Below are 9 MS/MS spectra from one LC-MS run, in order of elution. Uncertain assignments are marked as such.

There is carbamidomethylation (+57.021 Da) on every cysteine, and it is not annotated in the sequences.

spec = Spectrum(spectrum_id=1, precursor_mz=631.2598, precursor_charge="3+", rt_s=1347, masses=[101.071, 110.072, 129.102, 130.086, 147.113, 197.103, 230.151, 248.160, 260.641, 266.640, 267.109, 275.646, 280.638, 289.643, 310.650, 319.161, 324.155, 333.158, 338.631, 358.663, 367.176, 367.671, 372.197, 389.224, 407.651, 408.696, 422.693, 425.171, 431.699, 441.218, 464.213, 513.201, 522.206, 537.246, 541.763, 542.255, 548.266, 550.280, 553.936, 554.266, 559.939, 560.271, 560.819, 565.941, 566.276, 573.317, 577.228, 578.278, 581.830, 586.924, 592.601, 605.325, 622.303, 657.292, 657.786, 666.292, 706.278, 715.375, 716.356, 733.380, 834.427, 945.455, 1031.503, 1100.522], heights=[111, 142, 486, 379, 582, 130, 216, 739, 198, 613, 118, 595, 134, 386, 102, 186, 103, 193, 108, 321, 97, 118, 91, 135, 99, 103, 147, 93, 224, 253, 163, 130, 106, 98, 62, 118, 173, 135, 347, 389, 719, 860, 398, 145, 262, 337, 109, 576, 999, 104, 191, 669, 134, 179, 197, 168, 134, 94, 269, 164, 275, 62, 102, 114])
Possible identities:
- GRASS(+79.97)HSS(+79.97)QTQGGGSVTK, probability 80%
- GRASS(+79.97)HS(+79.97)SQTQGGGSVTK, probability 10%
- GRAS(+79.97)SHSS(+79.97)QTQGGGSVTK, probability 5%
The site of the modification is ambiguous.
Protein: Prelamin-A/C (LMNA, P02545)
Ion assignments under the best match: 147.11: y1 | 248.16: y2 | 605.33: y7 | 733.38: y8 | 834.43: y9 | 372.20: b4 | 338.63: b6++ | 129.10: y1-H2O | 130.09: y1-NH3 | 230.15: y2-H2O | 715.38: y8-H2O | 716.36: y8-NH3 | 945.46: y10-NH3 | 1031.50: y11-H3PO4 | 197.10: b2-NH3 | 441.22: b5-H3PO4 | 578.28: b6-H3PO4 | 289.64: b6-H3PO4++ | 333.16: b7-H3PO4++ | 101.07: Q immonium | 110.07: H immonium

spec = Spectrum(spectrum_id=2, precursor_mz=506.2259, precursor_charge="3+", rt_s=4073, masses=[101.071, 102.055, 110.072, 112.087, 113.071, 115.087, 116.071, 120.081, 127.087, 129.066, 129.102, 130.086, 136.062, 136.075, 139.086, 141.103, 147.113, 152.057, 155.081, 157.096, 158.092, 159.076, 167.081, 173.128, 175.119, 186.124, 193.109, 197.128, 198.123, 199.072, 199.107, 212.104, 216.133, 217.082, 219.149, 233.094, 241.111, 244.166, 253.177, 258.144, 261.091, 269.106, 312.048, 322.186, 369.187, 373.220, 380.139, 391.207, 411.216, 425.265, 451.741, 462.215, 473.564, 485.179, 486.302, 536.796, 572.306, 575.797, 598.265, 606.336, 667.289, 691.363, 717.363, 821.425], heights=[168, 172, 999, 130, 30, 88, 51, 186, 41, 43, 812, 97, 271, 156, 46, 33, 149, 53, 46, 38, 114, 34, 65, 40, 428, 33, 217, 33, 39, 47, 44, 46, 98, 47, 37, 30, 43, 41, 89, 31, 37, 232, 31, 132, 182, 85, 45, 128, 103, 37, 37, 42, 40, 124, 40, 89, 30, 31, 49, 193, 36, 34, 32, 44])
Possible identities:
- HMESLSQSKS(+79.97)FR, probability 85%
- HMESLSQS(+79.97)KSFR, probability 10%
The site of the modification is ambiguous.
Elemental formula: C60H98N19O23PS; Precursor error: +1.1 ppm; Protein: Enhancer of mRNA-decapping protein 3 (EDC3, Q96F86)
Ion assignments under the best match: 175.12: y1 | 322.19: y2 | 269.11: b2 | 485.18: b4 | 598.27: b5 | 158.09: y1-NH3 | 391.21: y3-H3PO4 | 606.34: y5-H3PO4 | 821.43: y7-H3PO4 | 411.22: y7-H3PO4++ | 575.80: y10-H3PO4++ | 380.14: b3-H2O | 667.29: b6-H2O | 241.11: a2 | 473.56: precursor-H3PO4+++ | 198.12: internal SK-H2O | 199.07: internal ES-H2O | 216.13: internal SK | 217.08: internal ES | 233.09: internal ME-CO | 261.09: internal ME | 101.07: Q immonium | 102.06: E immonium | 110.07: H immonium | 112.09: R-NH3 immonium | 120.08: F immonium

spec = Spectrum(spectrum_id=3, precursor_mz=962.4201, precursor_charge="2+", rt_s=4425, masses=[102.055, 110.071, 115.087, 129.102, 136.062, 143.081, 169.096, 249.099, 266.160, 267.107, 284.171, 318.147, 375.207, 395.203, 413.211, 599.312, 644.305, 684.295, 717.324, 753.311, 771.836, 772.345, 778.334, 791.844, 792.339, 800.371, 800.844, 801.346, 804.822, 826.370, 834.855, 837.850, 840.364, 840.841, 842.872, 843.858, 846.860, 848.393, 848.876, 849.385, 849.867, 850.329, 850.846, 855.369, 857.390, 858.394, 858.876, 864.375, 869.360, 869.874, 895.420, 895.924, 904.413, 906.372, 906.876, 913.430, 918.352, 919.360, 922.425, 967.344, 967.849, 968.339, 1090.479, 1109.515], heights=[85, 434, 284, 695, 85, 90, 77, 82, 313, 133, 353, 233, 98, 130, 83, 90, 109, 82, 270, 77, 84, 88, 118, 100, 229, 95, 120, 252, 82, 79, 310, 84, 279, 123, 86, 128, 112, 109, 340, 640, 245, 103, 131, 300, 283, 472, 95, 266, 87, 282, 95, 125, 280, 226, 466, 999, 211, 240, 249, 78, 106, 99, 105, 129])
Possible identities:
- S(+79.97)PYGSRSPFEHSVEHK, probability 70%
- SPYGSRS(+79.97)PFEHSVEHK, probability 15%
- anything else, probability 15%
The site of the modification is ambiguous.
Protein: Chromodomain-helicase-DNA-binding protein 1 (CHD1, O14646)
Ion assignments under the best match: 284.17: y2 | 413.21: y3 | 599.31: y5 | 1109.52: y9 | 129.10: y1-H2O | 266.16: y2-H2O | 395.20: y3-H2O | 848.39: y7-NH3 | 717.32: b7-H3PO4 | 1090.48: b10-H3PO4 | 913.43: precursor-H3PO4++ | 318.15: internal PYG | 102.06: E immonium | 110.07: H immonium

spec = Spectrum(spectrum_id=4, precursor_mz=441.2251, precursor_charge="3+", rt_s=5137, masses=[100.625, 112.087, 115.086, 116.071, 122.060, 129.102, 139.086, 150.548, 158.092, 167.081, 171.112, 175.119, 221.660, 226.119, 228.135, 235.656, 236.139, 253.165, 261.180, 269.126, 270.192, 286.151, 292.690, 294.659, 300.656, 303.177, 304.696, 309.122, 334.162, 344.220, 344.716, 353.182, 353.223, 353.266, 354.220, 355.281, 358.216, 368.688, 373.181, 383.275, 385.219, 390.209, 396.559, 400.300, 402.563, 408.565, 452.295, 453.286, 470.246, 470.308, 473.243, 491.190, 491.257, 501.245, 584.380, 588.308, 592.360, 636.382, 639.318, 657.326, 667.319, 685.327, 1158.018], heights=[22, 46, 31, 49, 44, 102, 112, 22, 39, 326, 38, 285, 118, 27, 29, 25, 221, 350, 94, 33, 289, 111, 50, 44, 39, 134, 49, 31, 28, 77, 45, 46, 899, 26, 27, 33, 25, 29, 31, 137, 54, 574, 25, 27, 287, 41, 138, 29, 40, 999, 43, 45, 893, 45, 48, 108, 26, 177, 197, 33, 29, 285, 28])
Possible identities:
- LRLSPS(+79.97)PTSQR, probability 95%
Elemental formula: C52H93N18O20P; Precursor error: -1.2 ppm; Protein: Prelamin-A/C (LMNA, P02545)
Ion assignments: 175.12: y1 | 303.18: y2 | 390.21: y3 | 491.26: y4 | 588.31: y5 | 294.66: y5++ | 270.19: b2 | 383.28: b3 | 470.31: b4 | 235.66: b4++ | 158.09: y1-NH3 | 286.15: y2-NH3 | 373.18: y3-NH3 | 473.24: y4-H2O | 657.33: y6-H3PO4 | 253.17: b2-NH3 | 452.30: b4-H2O | 453.29: b4-NH3 | 636.38: b6-H3PO4 | 501.25: b9-H2O++ | 355.28: a3 | 408.57: precursor-H3PO4+++ | 112.09: R-NH3 immonium

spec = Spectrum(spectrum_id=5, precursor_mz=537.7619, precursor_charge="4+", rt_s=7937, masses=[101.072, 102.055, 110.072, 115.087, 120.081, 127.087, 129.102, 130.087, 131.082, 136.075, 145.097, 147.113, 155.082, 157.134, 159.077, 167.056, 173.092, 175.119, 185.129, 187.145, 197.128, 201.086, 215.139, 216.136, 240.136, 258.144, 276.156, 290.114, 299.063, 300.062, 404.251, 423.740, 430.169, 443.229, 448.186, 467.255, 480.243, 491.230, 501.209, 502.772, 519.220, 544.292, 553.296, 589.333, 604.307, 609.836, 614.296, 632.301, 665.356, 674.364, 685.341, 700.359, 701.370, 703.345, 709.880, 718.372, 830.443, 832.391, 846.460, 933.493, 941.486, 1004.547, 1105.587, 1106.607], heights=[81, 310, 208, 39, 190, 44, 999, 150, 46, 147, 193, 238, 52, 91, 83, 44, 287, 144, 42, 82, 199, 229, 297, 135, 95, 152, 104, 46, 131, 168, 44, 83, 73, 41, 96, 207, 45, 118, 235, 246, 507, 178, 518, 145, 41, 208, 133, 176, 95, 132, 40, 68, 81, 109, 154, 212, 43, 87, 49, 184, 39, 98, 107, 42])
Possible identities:
- TGS(+79.97)YGALAEITASKEGQKEK, probability 95%
Elemental formula: C88H147N24O36P; Precursor error: +1.7 ppm; Protein: Protein phosphatase 1 regulatory subunit 12A (PPP1R12A, O14974)
Ion assignments: 147.11: y1 | 276.16: y2 | 404.25: y3 | 589.33: y5 | 718.37: y6 | 846.46: y7 | 423.74: y7++ | 933.49: y8 | 467.26: y8++ | 1004.55: y9 | 502.77: y9++ | 1105.59: y10 | 553.30: y10++ | 609.84: y11++ | 674.36: y12++ | 709.88: y13++ | 830.44: y16++ | 159.08: b2 | 129.10: y1-H2O | 130.09: y1-NH3 | 258.14: y2-H2O | 700.36: y6-H2O | 544.29: y10-H2O++ | 665.36: y12-H2O++ | 701.37: y13-NH3++ | 448.19: b5-H3PO4 | 519.22: b6-H3PO4 | 632.30: b7-H3PO4 | 703.35: b8-H3PO4 | 832.39: b9-H3PO4 | 131.08: a2 | 145.10: internal TA-CO | 155.08: internal TA-H2O | 157.13: internal AL-CO | 173.09: internal TA | 185.13: internal AL | 187.15: internal IT-CO | 197.13: internal IT-H2O | 201.09: internal AE | 215.14: internal IT | 216.14: internal SK | 101.07: Q immonium | 102.06: E immonium | 136.08: Y immonium

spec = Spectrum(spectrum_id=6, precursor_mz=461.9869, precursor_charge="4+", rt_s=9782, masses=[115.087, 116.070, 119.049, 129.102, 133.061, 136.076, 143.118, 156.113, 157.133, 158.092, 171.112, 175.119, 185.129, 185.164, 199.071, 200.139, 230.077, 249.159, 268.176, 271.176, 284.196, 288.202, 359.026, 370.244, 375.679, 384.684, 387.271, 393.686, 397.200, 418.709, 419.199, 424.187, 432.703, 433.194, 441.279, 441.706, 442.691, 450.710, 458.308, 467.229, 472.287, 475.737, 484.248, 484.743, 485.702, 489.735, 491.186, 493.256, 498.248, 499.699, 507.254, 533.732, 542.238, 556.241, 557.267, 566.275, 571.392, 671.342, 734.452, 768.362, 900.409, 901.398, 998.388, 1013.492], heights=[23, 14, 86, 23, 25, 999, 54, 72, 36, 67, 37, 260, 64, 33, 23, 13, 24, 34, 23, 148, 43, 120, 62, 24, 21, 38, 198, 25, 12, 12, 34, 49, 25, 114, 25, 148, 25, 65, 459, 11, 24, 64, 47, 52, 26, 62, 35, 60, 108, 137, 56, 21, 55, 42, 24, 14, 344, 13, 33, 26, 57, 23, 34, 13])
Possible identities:
- KRTSS(+79.97)EDNLYLAVLR, probability 40%
- KRTS(+79.97)SEDNLYLAVLR, probability 40%
- KRT(+79.97)SSEDNLYLAVLR, probability 20%
The site of the modification is ambiguous.
Protein: Isoform 4 of Plectin (PLEC, Q15149-4)
Ion assignments under the best match: 175.12: y1 | 288.20: y2 | 387.27: y3 | 458.31: y4 | 571.39: y5 | 734.45: y6 | 998.39: b8 | 499.70: b8++ | 556.24: b9++ | 158.09: y1-NH3 | 271.18: y2-NH3 | 370.24: y3-NH3 | 441.28: y4-NH3 | 268.18: b2-NH3 | 671.34: b6-H3PO4 | 393.69: b7-H3PO4++ | 900.41: b8-H3PO4 | 450.71: b8-H3PO4++ | 491.19: b8-NH3++ | 1013.49: b9-H3PO4 | 507.25: b9-H3PO4++ | 143.12: internal AV-CO | 157.13: internal LA-CO | 171.11: internal AV | 185.13: internal LA | 230.08: internal DN | 284.20: internal LAV | 136.08: Y immonium

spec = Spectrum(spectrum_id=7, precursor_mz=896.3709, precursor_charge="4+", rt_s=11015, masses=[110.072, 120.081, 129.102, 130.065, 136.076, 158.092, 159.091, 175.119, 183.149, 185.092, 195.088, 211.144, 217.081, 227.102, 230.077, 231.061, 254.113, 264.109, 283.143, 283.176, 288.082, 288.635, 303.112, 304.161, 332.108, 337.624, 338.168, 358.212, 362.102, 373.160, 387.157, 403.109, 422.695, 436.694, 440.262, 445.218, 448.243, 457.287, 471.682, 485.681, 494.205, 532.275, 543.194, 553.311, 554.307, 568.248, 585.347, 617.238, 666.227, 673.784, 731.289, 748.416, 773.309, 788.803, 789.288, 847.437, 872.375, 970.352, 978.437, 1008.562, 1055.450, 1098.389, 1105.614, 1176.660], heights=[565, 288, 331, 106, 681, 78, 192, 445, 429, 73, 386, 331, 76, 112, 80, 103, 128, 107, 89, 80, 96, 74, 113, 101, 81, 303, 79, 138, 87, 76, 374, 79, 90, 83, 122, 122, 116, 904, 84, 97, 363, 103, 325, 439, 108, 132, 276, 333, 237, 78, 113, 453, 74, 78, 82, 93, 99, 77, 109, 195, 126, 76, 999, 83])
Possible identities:
- HGS(+79.97)SRS(+79.97)VVDMDLDDTDDGDDNAPLFYQPGKR, probability 40%
- HGSS(+79.97)RS(+79.97)VVDMDLDDTDDGDDNAPLFYQPGKR, probability 35%
- HGS(+79.97)S(+79.97)RSVVDMDLDDTDDGDDNAPLFYQPGKR, probability 20%
The site of the modification is ambiguous.
Protein: E3 ubiquitin-protein ligase UBR5 (UBR5, O95071)
Ion assignments under the best match: 175.12: y1 | 457.29: y4 | 585.35: y5 | 748.42: y6 | 448.24: y7++ | 1008.56: y8 | 1105.61: y9 | 553.31: y9++ | 1176.66: y10 | 195.09: b2 | 303.11: b5++ | 970.35: b8 | 485.68: b8++ | 543.19: b9++ | 666.23: b11++ | 158.09: y1-NH3 | 440.26: y4-NH3 | 264.11: b3-H3PO4 | 337.62: b6-H3PO4++ | 773.31: b7-H3PO4 | 387.16: b7-H3PO4++ | 872.38: b8-H3PO4 | 436.69: b8-H3PO4++ | 494.21: b9-H3PO4++ | 617.24: b11-H3PO4++ | 673.78: b12-H3PO4++ | 731.29: b13-H3PO4++ | 788.80: b14-H3PO4++ | 183.15: internal PL-CO | 211.14: internal PL | 217.08: internal DT | 230.08: internal DN | 231.06: internal DD | 283.18: internal PGK | 288.08: internal DDG | 332.11: internal DDT | 358.21: internal PLF | 362.10: internal DMD | 403.11: internal DDGD | 110.07: H immonium | 120.08: F immonium | 136.08: Y immonium

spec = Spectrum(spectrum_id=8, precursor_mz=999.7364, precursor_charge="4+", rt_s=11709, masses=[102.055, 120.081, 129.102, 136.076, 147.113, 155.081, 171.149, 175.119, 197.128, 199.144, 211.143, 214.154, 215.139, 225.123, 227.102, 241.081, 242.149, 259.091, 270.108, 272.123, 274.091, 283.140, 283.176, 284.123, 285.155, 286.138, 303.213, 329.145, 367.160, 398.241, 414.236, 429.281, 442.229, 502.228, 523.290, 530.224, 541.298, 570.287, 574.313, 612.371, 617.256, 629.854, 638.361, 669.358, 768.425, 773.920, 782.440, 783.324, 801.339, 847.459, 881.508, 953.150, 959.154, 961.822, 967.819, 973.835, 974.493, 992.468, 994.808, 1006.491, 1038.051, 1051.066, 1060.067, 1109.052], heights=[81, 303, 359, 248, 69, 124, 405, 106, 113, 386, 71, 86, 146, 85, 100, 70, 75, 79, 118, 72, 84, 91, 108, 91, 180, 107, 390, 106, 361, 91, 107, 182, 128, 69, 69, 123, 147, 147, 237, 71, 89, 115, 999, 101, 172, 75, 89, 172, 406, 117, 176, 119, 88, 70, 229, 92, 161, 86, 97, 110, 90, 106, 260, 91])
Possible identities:
- VVLGDGVQLPPGDYSTT(+79.97)PGGTLFSTT(+79.97)PGGTRIIYDRK, probability 20%
- VVLGDGVQLPPGDYSTT(+79.97)PGGTLFS(+79.97)TTPGGTRIIYDRK, probability 20%
- VVLGDGVQLPPGDYS(+79.97)TTPGGTLFSTT(+79.97)PGGTRIIYDRK, probability 10%
- VVLGDGVQLPPGDYS(+79.97)TTPGGTLFS(+79.97)TTPGGTRIIYDRK, probability 10%
- anything else, probability 40%
The site of the modification is ambiguous.
Ion assignments under the best match: 147.11: y1 | 303.21: y2 | 638.36: y11++ | 1109.05: y20++ | 199.14: b2 | 541.30: b6 | 768.43: b8 | 881.51: b9 | 129.10: y1-H2O | 629.85: y11-NH3++ | 773.92: y14-H3PO4++ | 847.46: y15-H3PO4++ | 1060.07: y20-H3PO4++ | 523.29: b6-H2O | 171.15: a2 | 270.11: internal PGD | 272.12: internal DGV | 285.16: internal GVQ | 286.14: internal LGD | 329.15: internal GDGV | 367.16: internal PPGD | 398.24: internal GVQL | 530.22: internal PPGDY | 617.26: internal PPGDYS | 120.08: F immonium | 136.08: Y immonium

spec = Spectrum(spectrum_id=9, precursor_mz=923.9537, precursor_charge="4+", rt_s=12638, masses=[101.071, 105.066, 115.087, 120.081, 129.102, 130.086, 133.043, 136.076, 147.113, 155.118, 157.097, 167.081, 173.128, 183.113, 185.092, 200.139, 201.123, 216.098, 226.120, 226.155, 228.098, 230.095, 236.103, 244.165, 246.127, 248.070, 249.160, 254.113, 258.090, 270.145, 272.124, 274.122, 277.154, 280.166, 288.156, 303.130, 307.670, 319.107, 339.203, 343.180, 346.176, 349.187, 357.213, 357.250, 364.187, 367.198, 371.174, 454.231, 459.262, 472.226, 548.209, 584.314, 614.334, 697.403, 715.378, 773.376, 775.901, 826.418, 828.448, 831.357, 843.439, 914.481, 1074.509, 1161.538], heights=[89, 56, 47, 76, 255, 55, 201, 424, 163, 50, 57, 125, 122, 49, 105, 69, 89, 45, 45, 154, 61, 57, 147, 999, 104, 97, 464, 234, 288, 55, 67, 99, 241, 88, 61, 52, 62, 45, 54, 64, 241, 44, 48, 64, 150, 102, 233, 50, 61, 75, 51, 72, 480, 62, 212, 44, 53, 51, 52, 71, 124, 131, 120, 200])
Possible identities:
- LYSISS(+79.97)QVSSAVMKSLLCLPSSISCAQTPCIPK, probability 25%
- LYSISSQVS(+79.97)SAVMKSLLCLPSSISCAQTPCIPK, probability 20%
- LYSISSQVSS(+79.97)AVMKSLLCLPSSISCAQTPCIPK, probability 15%
- LYSIS(+79.97)SQVSSAVMKSLLCLPSSISCAQTPCIPK, probability 10%
- anything else, probability 30%
The site of the modification is ambiguous.
Ion assignments under the best match: 147.11: y1 | 244.17: y2 | 357.25: y3 | 614.33: y5 | 307.67: y5++ | 715.38: y6 | 843.44: y7 | 914.48: y8 | 1074.51: y9 | 1161.54: y10 | 773.38: y14++ | 277.15: b2 | 364.19: b3 | 129.10: y1-H2O | 130.09: y1-NH3 | 226.16: y2-H2O | 349.19: y6-H2O++ | 826.42: y7-NH3 | 346.18: b3-H2O | 459.26: b4-H2O | 775.90: b15-H3PO4++ | 249.16: a2 | 157.10: internal PS-CO | 167.08: internal PS-H2O | 173.13: internal SI-CO | 183.11: internal SI-H2O | 185.09: internal PS | 201.12: internal SI | 230.10: internal PC-CO | 246.13: internal LC-CO | 248.07: internal SC | 254.11: internal PSS-H2O | 258.09: internal PC | 270.15: internal SIS-H2O | 272.12: internal PSS | 274.12: internal LC | 288.16: internal SIS | 319.11: internal SCA | 371.17: internal CLP | 472.23: internal TPCI | 101.07: Q immonium | 133.04: C(cam) immonium | 136.08: Y immonium

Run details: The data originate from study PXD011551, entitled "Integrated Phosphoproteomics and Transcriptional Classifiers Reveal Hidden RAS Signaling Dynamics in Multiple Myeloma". The biological source of the sample is Homo sapiens. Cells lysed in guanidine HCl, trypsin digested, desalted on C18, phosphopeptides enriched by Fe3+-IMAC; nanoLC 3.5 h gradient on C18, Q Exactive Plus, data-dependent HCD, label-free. Sample details: health: multiple myeloma; strain: AMO-1; extract: phosphopeptide enrichment (Fe3+-IMAC). Cleaved with trypsin. Instrument: Q Exactive Plus; fragmentation: HCD.